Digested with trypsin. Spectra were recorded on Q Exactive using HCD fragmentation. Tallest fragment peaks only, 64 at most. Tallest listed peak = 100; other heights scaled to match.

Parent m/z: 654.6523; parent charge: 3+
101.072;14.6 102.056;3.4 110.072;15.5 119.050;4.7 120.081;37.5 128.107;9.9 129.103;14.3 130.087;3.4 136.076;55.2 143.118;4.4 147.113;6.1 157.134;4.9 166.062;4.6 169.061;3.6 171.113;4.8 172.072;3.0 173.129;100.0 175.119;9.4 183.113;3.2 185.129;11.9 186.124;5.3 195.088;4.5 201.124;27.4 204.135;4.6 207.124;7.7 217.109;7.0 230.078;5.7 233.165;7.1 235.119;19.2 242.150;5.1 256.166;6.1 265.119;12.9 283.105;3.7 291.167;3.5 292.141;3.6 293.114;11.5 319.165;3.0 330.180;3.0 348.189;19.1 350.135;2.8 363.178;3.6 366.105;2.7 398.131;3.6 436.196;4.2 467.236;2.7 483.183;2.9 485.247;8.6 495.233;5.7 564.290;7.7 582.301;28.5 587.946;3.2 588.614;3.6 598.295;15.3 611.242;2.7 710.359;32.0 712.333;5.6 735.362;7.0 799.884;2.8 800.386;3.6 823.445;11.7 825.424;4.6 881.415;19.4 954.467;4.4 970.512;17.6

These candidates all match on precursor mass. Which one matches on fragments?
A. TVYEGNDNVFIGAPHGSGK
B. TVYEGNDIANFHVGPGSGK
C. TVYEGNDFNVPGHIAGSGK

A - TVYEGNDNVFIGAPHGSGK. Compare the matched b and y ions: 13 for A, 8 for B and 9 for C.

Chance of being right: 99%
Marked peaks: 102.056 [E immonium], 110.072 [H immonium], 120.081 [F immonium], 129.103 [y1-H2O], 130.087 [y1-NH3], 136.076 [Y immonium], 143.118 [int IG-CO], 147.113 [y1], 171.113 [int IG], 172.072 [int GN], 173.129 [a2], 183.113 [b2-H2O], 186.124 [y2-H2O], 195.088 [int HG], 201.124 [b2], 204.135 [y2], 207.124 [int PH-CO], 230.078 [int ND], 235.119 [int PH], 242.150 [int IGA], 265.119 [int YE-CO], 291.167 [y3], 292.141 [int PHG], 293.114 [int YE], 330.180 [y4-H2O], 348.189 [y4], 350.135 [int YEG], 363.178 [int GAPH], 436.196 [int PHGSG], 467.236 [y5-H2O], 485.247 [y5], 564.290 [y6-H2O], 582.301 [y6], 587.946 [y17³⁺], 710.359 [y8], 735.362 [y15²⁺], 799.884 [y16²⁺], 800.386 [y16²⁺+i], 823.445 [y9], 881.415 [y17²⁺], 970.512 [y10]